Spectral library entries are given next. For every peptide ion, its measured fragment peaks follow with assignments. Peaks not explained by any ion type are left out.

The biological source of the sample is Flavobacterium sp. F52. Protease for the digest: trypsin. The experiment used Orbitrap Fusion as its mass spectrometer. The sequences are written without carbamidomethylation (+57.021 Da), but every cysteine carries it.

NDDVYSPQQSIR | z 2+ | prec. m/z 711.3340
[
1192.592 6 "y10"
1078.562 6 "y9 isotope"
1077.564 6 "y9"
978.498 100 "y8"
815.433 83 "y7"
728.402 86 "y6"
702.330 6 "parent-H2O++"
694.261 9 "b6"
677.243 3 "b6-NH3"
607.231 12 "b5"
589.228 3 "b5-H2O"
579.237 5 "a5"
503.287 4 "y4"
444.171 37 "b4"
416.177 12 "a4"
375.234 9 "y3"
345.103 58 "b3"
328.076 5 "b3-NH3"
230.079 9 "b2"
]
Confidence in the match: very high

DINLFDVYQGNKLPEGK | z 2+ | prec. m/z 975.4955
[
1232.658 14 "y11"
1133.597 20 "y10"
970.523 16 "y9"
966.492 24 "parent-H2O++"
861.432 20 "y15++"
852.931 17 "y15-NH3++"
842.464 34 "y8"
800.394 16 "b7-NH3"
718.341 18 "b6"
543.313 39 "y5"
456.248 40 "b4"
430.228 100 "y4"
343.161 61 "b3"
341.219 38 "internal-INL"
]
Confidence in the match: very high

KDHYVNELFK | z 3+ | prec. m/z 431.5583
[
886.397 36 "b7"
749.413 100 "y6"
650.350 52 "y5"
643.312 34 "b5"
544.250 34 "b4"
536.303 60 "y4"
375.204 39 "y6++"
294.184 44 "y2"
]
Confidence in the match: very high

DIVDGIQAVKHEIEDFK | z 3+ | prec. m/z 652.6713
[
917.435 5 "y7"
864.450 100 "y15++"
855.441 6 "y15-H2O++"
831.924 9 "b15++"
814.917 86 "y14++"
780.370 5 "y6"
774.397 8 "b14++"
757.397 28 "y13++"
728.892 5 "y12++"
672.849 16 "y11++ isotope"
672.346 14 "y11++"
663.349 5 "y11-H2O++"
647.003 6 "parent-NH3+++"
576.635 19 "y15+++"
572.804 5 "y9++"
443.215 6 "b4"
409.215 4 "y3"
294.182 12 "y2"
229.119 12 "b2"
]
Confidence in the match: very high